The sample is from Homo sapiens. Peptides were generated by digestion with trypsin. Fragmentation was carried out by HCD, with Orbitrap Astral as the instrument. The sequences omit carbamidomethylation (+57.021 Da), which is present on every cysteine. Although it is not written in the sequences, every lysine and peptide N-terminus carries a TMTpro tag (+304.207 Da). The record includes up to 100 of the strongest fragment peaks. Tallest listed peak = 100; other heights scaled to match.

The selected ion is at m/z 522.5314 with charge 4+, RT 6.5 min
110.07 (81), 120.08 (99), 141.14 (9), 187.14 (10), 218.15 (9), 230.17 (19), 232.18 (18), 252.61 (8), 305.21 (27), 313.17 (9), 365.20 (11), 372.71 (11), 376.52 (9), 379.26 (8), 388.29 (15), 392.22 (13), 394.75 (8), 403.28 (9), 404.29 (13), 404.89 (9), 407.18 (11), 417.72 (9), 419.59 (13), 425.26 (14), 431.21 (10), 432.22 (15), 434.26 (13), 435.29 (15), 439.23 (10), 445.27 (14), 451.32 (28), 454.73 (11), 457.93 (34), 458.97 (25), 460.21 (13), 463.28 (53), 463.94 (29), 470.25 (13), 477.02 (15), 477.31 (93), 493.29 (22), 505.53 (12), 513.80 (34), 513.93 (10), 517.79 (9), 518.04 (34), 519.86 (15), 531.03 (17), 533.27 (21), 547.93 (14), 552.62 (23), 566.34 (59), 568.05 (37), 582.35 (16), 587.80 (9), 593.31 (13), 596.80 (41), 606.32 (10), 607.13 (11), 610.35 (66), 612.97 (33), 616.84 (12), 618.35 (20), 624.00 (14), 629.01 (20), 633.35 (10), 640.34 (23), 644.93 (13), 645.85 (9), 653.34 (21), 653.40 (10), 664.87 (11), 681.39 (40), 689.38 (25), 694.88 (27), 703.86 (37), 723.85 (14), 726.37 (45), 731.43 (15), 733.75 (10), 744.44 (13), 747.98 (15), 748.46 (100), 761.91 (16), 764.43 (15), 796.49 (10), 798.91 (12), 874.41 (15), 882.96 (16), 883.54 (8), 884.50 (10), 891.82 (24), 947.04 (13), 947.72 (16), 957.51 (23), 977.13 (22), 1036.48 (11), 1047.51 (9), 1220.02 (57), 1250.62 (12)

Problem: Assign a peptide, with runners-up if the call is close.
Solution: {"GTFATLSELHCDK": "confident, 99%"}

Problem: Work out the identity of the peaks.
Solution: 120.08: F immonium; 110.07: H immonium; 610.35: b3; 566.34: y2; 463.28: b2; 726.37: y3; 596.80: y7++; 681.39: b4; 703.86: y9++; 518.04: prec-H2O++++; 451.32: y1; 305.21: whole tag; 653.34: y8++; 582.35: a3; 764.43: b5-H2O; 432.22: y4++; 435.29: a2; 445.27: b2-H2O; 431.21: int. TLSE; 587.80: y7-H2O++

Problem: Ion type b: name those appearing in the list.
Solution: b2, b3 and b4.

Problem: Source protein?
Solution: Hemoglobin subunit beta (HBB, P68871), residues 84 to 96.